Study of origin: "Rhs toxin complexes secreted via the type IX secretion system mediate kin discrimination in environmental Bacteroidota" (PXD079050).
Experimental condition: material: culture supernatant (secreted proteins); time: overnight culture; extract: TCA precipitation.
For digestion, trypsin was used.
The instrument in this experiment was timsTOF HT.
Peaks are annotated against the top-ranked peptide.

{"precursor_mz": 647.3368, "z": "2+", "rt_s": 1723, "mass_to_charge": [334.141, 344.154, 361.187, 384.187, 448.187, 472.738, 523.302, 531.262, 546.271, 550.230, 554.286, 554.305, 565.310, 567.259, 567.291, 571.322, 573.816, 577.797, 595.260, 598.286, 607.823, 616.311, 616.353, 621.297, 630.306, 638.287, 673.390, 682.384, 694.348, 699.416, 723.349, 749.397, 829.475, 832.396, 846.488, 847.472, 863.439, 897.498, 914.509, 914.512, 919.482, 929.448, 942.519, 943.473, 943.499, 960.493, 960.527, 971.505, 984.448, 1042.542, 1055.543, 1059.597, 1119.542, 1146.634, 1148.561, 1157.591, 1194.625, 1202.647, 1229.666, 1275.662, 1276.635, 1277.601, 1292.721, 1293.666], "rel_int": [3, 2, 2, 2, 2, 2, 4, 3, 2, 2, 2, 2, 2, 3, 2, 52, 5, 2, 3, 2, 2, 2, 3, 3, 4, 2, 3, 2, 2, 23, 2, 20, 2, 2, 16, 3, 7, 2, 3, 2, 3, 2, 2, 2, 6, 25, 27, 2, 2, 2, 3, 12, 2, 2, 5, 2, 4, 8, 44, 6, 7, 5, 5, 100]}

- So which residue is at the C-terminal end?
  Arginine, written R.

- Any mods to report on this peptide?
  Yes, specifically oxidation on M1.

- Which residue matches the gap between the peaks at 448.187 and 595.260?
  The observed gap, 147.073, agrees with the residue mass of phenylalanine (F), 147.068.

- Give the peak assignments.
  361.187 is y3 +ADR | 571.322 is y5 +PL | 699.416 is y6 +K | 846.488 is y7 +F | 960.527 is y8 +N | 1059.597 is y9 +V | 1146.634 is y10 +S | 573.816 is y10(2+) | 334.141 is b3 +M[Oxidation]SV | 448.187 is b4 +N | 595.260 is b5 +F | 723.349 is b6 +K | 1119.542 is b10 | 344.154 is y3-NH3 | 554.286 is y5-NH3 | 682.384 is y6-NH3 | 942.519 is y8-H2O | 943.499 is y8-NH3 | 565.310 is y10-NH3(2+) | 384.187 is b4-CH4SO | 567.259 is a5 | 1293.666 is p

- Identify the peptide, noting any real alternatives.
  M[Oxidation]SVNFKPLADR (near certain)
Another precursor seems to contribute: FGMPNPEGYRK (2+, m/z 648.32): 523.302 is y4 | 749.397 is y6 | 863.439 is y7 | 960.493 is y8 | 1148.561 is y10